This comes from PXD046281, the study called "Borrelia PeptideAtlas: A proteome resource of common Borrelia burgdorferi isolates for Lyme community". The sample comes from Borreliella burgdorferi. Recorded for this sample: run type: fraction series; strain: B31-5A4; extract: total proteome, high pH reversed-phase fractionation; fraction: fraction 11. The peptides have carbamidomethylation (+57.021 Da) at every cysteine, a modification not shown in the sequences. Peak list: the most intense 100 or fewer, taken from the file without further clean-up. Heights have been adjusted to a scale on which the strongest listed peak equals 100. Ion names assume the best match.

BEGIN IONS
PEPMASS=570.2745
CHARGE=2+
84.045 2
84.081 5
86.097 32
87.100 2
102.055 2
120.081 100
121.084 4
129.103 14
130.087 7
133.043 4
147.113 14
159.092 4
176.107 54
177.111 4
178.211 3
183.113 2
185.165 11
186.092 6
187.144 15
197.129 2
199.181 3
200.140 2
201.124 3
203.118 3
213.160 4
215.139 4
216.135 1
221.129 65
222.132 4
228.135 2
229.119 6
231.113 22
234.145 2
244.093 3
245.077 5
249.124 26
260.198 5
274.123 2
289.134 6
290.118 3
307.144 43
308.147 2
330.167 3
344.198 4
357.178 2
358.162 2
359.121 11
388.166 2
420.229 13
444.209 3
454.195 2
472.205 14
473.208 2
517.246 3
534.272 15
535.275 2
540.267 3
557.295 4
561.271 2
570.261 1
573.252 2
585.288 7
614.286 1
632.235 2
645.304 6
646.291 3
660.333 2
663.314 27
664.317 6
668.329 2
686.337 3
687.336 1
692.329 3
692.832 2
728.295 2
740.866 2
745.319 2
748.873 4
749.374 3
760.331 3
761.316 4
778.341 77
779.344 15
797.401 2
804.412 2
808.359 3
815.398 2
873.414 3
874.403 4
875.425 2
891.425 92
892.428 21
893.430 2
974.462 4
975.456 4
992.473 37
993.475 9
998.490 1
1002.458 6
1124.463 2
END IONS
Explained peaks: imm. E-H2O = 84.05; imm. K-NH3 = 84.08; imm. L/I = 86.10; imm. L/I M+1 = 87.10; imm. E = 102.06; imm. F = 120.08; imm. F M+1 = 121.08; y1-H2O = 129.10; y1-NH3 = 130.09; imm. C(cam) = 133.04; y1 = 147.11; int(TL-CO) = 187.14; int(TL-H2O) = 197.13; int(NL-CO) = 200.14; int(LD-CO) = 201.12; int(TL) = 215.14; a2 = 221.13; a2 M+1 = 222.13; int(NL) = 228.14; int(LD) = 229.12; b2-H2O = 231.11; int(EN) = 244.09; int(DE) = 245.08; b2 = 249.12; int(LC) = 274.12; y2-H2O = 289.13; y2-NH3 = 290.12; y2 = 307.14; y2 M+1 = 308.15; int(TLD) = 330.17; b3-H2O = 344.20; int(ENL) = 357.18; int(LDE) = 358.16; int(DEN) = 359.12; int(NLC) = 388.17; y3 = 420.23; int(LDEN) = 472.21; int(LDEN) M+1 = 473.21; y4-NH3 = 517.25; y4 = 534.27; y4 M+1 = 535.28; parent-H2O^2 = 561.27; y5-H2O = 645.30; y5-NH3 = 646.29; y5 = 663.31; y5 M+1 = 664.32; y6-H2O = 760.33; y6-NH3 = 761.32; y6 = 778.34; y6 M+1 = 779.34; b7-H2O = 815.40; y7-H2O = 873.41; y7-NH3 = 874.40; y7 = 891.43; y7 M+1 = 892.43; y7 M+2 = 893.43; y8-H2O = 974.46; y8-H2O M+1 = 975.46; y8 = 992.47; y8 M+1 = 993.48
Best hit: FTLDENLCK
P(correct): 0.99
Also possible: none found
Mods: only the fixed ones; Molecular formula: C49H78N12O17S; Calculated mass: 1138.5329 Da; Precursor error: +1.4 ppm; Explained intensity: 82%; Backbone bonds with an ion: 8 of 8; Precursor neutral mass: 1138.534 Da